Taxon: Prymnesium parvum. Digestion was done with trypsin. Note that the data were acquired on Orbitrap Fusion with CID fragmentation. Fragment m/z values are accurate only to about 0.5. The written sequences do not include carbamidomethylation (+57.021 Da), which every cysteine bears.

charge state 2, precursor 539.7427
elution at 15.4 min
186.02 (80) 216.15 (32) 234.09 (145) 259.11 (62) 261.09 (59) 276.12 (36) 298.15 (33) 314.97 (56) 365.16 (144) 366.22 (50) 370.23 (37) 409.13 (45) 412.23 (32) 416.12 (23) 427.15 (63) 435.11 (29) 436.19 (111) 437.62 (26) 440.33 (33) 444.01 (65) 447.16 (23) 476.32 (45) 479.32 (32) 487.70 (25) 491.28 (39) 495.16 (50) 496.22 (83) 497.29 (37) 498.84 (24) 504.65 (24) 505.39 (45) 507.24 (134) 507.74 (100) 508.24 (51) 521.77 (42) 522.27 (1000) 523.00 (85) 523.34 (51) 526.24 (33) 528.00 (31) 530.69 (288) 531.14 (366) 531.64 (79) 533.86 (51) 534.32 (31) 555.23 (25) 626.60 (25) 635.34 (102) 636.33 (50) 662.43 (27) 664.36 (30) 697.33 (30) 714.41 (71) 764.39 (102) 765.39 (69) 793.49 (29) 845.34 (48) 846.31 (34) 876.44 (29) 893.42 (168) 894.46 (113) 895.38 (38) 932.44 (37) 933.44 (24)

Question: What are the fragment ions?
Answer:
m/z 186.02: b2
m/z 216.15: y2-18
m/z 234.09: y2
m/z 298.15: b3-17
m/z 365.16: y3
m/z 366.22: y3+i
m/z 416.12: a4
m/z 427.15: b4-17
m/z 436.19: y4
m/z 507.24: y5
m/z 531.14: parent-18(2+)
m/z 555.23: b5-17
m/z 635.34: y6
m/z 636.33: y6+i
m/z 697.33: b7-17
m/z 714.41: b7
m/z 764.39: y7
m/z 845.34: b8
m/z 876.44: y8-17
m/z 893.42: y8
m/z 894.46: y8+i
m/z 932.44: b9
m/z 933.44: b9+i

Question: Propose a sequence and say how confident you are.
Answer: ANEEQAAMSK
Chance of being right: 99%
Lower-ranked matches: none found

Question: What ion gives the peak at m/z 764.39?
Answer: m/z 764.39, ion y7, the last 7 residues (EQAAMSK), charge 1+.

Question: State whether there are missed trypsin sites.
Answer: Zero.

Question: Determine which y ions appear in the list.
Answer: y2, y3, y4, y5, y6, y7 and y8.

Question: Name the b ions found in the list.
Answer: b2, b7, b8 and b9.